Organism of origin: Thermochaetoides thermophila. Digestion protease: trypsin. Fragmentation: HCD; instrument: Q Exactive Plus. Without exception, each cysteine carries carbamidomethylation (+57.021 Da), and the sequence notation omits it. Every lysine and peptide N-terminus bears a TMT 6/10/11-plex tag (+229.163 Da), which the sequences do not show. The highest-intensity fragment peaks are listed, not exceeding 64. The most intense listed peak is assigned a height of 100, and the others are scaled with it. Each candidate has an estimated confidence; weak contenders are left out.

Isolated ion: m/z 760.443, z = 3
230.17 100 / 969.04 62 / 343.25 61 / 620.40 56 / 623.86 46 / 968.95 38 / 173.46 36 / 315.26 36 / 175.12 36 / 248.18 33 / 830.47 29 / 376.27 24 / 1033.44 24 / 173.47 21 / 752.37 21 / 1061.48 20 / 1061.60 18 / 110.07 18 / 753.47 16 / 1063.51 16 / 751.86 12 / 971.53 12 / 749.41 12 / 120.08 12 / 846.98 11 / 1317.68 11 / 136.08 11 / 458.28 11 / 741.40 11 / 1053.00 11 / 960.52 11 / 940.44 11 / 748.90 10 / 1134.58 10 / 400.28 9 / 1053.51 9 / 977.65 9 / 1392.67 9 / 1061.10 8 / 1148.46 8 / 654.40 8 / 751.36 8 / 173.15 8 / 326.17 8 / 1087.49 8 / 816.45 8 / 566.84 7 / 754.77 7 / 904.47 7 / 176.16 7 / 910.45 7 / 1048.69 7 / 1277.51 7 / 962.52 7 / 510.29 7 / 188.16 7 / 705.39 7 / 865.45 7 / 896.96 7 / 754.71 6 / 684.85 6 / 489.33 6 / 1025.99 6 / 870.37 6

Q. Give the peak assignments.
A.
y1 +K: 376.27
y3 +PF: 620.40
y4 +K: 977.65
y4 2+: 489.33
y5 +A: 1048.69
y10 2+: 846.98
y12 2+ +PF: 969.04
b1 +L: 343.25
b10 2+: 830.47
y12-NH3 2+: 960.52
a1: 315.26
prec-NH3 3+: 754.77
F immonium: 120.08
intact tag: 230.17

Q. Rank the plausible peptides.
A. LPFCQENLAKPFK
Estimated confidence: 0.99

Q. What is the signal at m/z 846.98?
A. m/z: 846.98 | Ion: y10 2+ | Description: the last 10 residues (CQENLAKPFK), charge 2+